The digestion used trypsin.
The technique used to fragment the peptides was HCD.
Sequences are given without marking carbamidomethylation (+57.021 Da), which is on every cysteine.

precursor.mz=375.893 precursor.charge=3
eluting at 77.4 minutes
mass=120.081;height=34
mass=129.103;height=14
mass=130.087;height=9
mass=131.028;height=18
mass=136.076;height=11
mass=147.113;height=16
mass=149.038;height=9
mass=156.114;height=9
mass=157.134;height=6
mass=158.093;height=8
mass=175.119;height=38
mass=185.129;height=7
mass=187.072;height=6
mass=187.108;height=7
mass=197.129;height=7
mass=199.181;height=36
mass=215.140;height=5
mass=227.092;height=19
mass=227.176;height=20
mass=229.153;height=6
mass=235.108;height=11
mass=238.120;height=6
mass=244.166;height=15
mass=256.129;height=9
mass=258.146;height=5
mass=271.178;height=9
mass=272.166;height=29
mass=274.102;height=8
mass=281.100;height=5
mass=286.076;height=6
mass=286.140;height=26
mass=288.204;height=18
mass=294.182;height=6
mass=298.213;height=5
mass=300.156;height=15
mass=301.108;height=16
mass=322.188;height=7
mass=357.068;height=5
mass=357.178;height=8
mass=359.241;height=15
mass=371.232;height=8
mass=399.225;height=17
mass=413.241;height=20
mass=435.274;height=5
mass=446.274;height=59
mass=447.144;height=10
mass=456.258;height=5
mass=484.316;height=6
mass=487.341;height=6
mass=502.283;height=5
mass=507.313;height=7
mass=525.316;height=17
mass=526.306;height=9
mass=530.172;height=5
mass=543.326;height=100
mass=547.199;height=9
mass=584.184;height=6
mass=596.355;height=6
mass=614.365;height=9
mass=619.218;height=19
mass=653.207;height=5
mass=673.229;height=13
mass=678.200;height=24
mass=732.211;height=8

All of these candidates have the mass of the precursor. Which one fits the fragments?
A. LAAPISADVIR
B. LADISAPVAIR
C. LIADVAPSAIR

Best fit: C

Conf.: near certain
Annotated peaks: 157.13: internal-IA-28; 158.09: y1-17; 175.12: y1; 185.13: internal-IA; 187.07: internal-AD; 199.18: a2; 227.18: b2; 238.12: internal-APS-18; 256.13: internal-APS; 271.18: y2-17; 272.17: y5^2+; 286.14: internal-ADV; 288.20: y2; 298.21: b3; 300.16: internal-IAD; 357.18: internal-ADVA; 359.24: y3; 399.23: internal-IADV; 413.24: b4; 446.27: y4; 525.32: y5-18; 543.33: y5; 596.36: y6-18; 614.37: y6